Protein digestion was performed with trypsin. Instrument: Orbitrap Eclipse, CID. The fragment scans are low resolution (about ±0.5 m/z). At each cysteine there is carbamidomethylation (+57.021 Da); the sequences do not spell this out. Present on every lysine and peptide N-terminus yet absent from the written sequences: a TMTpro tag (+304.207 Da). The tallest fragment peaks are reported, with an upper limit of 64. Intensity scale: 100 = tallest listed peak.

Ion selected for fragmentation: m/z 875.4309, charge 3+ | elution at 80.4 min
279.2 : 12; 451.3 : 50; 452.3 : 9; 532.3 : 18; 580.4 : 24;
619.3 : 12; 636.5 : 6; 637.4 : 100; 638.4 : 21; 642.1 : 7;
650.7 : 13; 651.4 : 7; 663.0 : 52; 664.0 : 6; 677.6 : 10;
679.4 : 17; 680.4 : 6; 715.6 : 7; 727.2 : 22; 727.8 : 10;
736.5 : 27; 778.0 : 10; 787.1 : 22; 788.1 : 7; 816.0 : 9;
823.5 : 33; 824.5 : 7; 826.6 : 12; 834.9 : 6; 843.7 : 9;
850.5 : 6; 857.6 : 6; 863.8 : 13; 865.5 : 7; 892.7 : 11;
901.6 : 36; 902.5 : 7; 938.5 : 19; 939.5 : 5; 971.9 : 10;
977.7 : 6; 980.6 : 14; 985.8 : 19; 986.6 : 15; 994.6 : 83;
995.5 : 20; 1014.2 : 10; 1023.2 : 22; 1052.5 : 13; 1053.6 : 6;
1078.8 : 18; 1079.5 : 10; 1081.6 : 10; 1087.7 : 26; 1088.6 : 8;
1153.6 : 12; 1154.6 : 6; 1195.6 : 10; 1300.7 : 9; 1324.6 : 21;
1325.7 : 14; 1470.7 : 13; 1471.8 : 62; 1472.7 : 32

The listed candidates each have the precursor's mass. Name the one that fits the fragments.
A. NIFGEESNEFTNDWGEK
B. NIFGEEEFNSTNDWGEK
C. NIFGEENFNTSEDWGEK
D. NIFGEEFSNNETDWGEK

Choice A, NIFGEESNEFTNDWGEK.

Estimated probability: 99%
Annotation: 451.3 y1; 580.4 y2; 637.4 y3; 823.5 y4; 938.5 y5; 1052.5 y6; 1153.6 y7; 1300.7 y8; 650.7 y8 2+; 715.6 y9 2+; 816.0 y11 2+; 532.3 b2; 679.4 b3; 865.5 b5; 1081.6 b7; 1195.6 b8; 1324.6 b9; 663.0 b9 2+; 1471.8 b10; 787.1 b11 2+; 901.6 b13 2+; 1023.2 b15 2+; 1087.7 b16 2+; 619.3 y3-H2O; 977.7 b6-NH3; 778.0 b11-H2O 2+; 834.9 b12-H2O 2+; 892.7 b13-H2O 2+; 1014.2 b15-H2O 2+; 736.5 b4 or b10 2+; 994.6 b14 2+ or b6; 452.3 y1 isotope; 638.4 y3 isotope; 680.4 b3 isotope; 824.5 y4 isotope; 939.5 y5 isotope; 1154.6 y7 isotope; 1325.7 b9 isotope; 1472.7 b10 isotope